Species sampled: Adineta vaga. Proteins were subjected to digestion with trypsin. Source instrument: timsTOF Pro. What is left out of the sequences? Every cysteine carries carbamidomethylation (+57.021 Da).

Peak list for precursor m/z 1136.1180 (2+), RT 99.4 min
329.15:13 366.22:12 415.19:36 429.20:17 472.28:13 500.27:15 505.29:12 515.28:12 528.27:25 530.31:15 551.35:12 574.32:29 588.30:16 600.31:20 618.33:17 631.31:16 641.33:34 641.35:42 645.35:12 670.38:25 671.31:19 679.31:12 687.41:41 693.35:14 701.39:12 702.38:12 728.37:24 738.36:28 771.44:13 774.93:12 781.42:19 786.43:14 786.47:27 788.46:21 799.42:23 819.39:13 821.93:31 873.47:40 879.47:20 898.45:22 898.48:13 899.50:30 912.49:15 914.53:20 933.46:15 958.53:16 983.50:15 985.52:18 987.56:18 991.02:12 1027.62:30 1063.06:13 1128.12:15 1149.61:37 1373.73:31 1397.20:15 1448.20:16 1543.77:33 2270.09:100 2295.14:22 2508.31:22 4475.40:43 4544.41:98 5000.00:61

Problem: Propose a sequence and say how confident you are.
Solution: LDEAVLSAVSMQIQVIQDALK [very high, 99%]

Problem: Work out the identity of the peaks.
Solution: y5+ (574.32), y6+ (687.41), y7+ (786.47), y8+ (914.53), y9+ (1027.62), y12+ (1373.73), b4+ (429.20), b5+ (528.27), b6+ (641.35), b7+ (728.37), b8+ (799.42), b9+ (898.48), b10+ (985.52), y6-NH3+ (670.38), b8-H2O+ (781.42), a5+ (500.27)

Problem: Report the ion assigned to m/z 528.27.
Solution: The peak at m/z 528.27 is b5+: the first 5 residues (LDEAV), charge 1+.

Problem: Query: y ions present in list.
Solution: y5, y6, y7, y8, y9 and y12.

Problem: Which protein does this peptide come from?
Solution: Cytoplasmic dynein 2 heavy chain 1 (XAT740_LOCUS18545, A0A814PFK8, Adineta ricciae), residues 1790 to 1810 (shared; other genes: 16).